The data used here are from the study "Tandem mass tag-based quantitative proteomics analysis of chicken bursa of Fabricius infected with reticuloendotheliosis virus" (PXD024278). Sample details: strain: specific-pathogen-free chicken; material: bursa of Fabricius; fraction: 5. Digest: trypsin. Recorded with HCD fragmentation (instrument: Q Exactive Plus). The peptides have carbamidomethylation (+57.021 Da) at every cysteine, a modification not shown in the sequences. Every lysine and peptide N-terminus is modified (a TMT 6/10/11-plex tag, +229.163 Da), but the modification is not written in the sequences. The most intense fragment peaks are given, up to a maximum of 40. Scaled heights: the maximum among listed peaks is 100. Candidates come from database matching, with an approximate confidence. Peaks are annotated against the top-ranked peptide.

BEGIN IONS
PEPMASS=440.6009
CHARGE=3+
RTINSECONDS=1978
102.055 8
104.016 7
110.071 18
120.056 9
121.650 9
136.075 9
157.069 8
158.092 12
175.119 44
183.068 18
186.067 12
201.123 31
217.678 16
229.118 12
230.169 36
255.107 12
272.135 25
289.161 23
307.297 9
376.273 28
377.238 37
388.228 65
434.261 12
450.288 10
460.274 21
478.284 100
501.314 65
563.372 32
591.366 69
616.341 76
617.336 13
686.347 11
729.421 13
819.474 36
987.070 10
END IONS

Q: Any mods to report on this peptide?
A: None to report.

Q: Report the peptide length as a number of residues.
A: 9 residues.

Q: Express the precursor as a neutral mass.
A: 1318.781 Da, found by subtracting 1.00728 from the m/z and multiplying the difference by 3.

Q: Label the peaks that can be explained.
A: 175.119 is y1, 289.161 is y2, 388.228 is y3, 501.314 is y4, 616.341 is y5, 729.421 is y6, 377.238 is b1, 478.284 is b2, 591.366 is b3, 819.474 is b5, 158.092 is y1-NH3, 272.135 is y2-NH3, 460.274 is b2-H2O, 450.288 is a2, 563.372 is a3, 201.123 is int LD-CO, 229.118 is int LD, 230.169 is whole tag

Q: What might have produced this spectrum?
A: FTLLDIVNR (confident)

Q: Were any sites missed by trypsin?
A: No.

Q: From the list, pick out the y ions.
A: y1, y2, y3, y4, y5 and y6.

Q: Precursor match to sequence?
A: Error in ppm: -0.2 (calculated m/z 440.6010).

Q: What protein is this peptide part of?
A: Chondroitin sulfate proteoglycan 4 (CSPG4, A0A8V0ZIB9), residues 509 to 517.